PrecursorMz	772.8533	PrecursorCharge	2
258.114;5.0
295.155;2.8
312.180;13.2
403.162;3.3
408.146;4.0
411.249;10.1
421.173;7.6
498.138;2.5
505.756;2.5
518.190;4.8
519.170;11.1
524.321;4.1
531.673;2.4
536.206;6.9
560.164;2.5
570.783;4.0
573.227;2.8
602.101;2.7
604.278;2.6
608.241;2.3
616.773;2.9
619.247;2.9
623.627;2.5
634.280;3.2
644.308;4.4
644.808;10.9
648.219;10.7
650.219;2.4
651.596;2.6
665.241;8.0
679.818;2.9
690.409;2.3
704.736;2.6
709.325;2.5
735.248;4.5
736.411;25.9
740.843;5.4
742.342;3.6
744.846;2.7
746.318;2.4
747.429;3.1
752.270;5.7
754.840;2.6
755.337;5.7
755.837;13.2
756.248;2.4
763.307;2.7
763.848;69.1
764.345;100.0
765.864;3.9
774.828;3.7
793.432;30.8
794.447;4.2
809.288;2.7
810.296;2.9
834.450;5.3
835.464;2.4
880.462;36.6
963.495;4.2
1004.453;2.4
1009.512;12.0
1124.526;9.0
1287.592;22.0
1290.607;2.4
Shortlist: {"QEYDESGPS[Formyl]IVHR": 0.85}
Modified residues: formylation on S9
Monoisotopic mass: 1543.6903 Da
Cleavages seen: 9 of 12
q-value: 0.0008
Order not fixed by the main ion series: Q1-E2, P8-S9, H12-R13
Labelled peaks: 312.180 = y2; 411.249 = y3; 524.321 = y4; 736.411 = y6; 793.432 = y7; 880.462 = y8; 1009.512 = y9; 1124.526 = y10; 1287.592 = y11; 644.308 = y11^2; 421.173 = b3; 536.206 = b4; 665.241 = b5; 752.270 = b6; 809.288 = b7; 295.155 = y2-NH3; 403.162 = b3-H2O; 518.190 = b4-H2O; 519.170 = b4-NH3; 648.219 = b5-NH3; 735.248 = b6-NH3; 763.848 = p-H2O^2; 764.345 = p-NH3^2

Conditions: Taxonomy: Homo sapiens. Conditions of this sample: material: cerebral cortex; clinical group: chronic traumatic encephalopathy; extract: sarkosyl-insoluble fraction. Enzyme: trypsin. Instrument = timsTOF Pro.